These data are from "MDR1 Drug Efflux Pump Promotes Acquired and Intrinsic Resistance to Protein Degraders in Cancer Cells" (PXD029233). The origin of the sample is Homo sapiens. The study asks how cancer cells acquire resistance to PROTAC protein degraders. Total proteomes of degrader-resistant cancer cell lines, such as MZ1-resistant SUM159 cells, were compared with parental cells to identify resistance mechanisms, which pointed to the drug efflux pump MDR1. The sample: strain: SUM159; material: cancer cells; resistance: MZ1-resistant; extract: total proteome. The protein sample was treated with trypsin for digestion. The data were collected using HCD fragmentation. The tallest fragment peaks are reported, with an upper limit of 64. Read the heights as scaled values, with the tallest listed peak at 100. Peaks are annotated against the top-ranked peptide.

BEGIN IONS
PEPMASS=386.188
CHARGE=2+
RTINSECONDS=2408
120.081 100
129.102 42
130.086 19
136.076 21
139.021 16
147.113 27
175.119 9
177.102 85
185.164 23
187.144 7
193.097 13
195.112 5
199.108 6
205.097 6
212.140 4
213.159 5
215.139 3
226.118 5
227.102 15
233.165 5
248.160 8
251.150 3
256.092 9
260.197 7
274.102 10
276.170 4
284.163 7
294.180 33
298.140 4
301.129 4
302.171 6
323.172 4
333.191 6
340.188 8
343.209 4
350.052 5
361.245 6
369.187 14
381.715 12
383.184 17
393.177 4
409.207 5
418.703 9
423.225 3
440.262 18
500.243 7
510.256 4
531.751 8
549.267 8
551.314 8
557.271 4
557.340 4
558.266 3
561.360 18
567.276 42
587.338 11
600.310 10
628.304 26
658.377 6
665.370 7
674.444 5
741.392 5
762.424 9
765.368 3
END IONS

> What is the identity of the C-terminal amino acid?
It is lysine (K).

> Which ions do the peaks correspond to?
147.113 is y1 +K | 294.180 is y2 +F | 409.207 is y3 +D | 510.256 is y4 +T | 567.276 is y5 +G | 205.097 is b2 +GF | 129.102 is y1-H2O | 130.086 is y1-NH3 | 276.170 is y2-H2O | 549.267 is y5-H2O | 177.102 is a2 | 256.092 is int(GTD-H2O) | 274.102 is int(GTD) | 120.081 is immonium F

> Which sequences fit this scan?
GFGTDFK
Est. probability: 99%
Probably co-isolated: IDRLDGAHAPELTK (4+), giving 248.160 is y2 | 361.245 is y3 | 587.338 is y5 | 658.377 is y6 | 741.392 is b7